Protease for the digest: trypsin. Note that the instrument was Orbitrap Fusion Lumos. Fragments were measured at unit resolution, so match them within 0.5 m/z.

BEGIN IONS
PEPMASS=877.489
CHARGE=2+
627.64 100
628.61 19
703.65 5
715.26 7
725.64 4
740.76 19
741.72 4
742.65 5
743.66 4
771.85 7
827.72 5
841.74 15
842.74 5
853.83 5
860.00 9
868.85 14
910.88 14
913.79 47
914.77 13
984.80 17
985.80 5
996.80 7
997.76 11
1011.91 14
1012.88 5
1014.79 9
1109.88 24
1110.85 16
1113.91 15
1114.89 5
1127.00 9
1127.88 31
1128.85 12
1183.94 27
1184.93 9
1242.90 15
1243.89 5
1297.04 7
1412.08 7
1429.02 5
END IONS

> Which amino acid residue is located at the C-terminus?
R, that is, arginine.

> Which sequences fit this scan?
QTIDLGDTGLIPLEIR
Estimated probability: 0.99

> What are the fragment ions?
627.64: y5
740.76: y6
853.83: y7
910.88: y8
1011.91: y9
1127.00: y10
1183.94: y11
1297.04: y12
1412.08: y13
628.61: b6
743.66: b7
1014.79: b10
1127.88: b11
725.64: b7-H2O
827.72: b8-NH3
996.80: b10-H2O
997.76: b10-NH3
1109.88: b11-H2O or y10-NH3
868.85: precursor-H2O++
741.72: y6 13C
1012.88: y9 13C
1128.85: b11 13C
1184.93: y11 13C

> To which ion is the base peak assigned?
m/z 627.64, ion y5, the last 5 residues (PLEIR), charge 1+.

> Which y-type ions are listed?
y5, y6, y7, y8, y9, y10, y11, y12 and y13.

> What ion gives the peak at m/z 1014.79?
The annotation at m/z 1014.79 is b10, which stands for the first 10 residues (QTIDLGDTGL), charge 1+.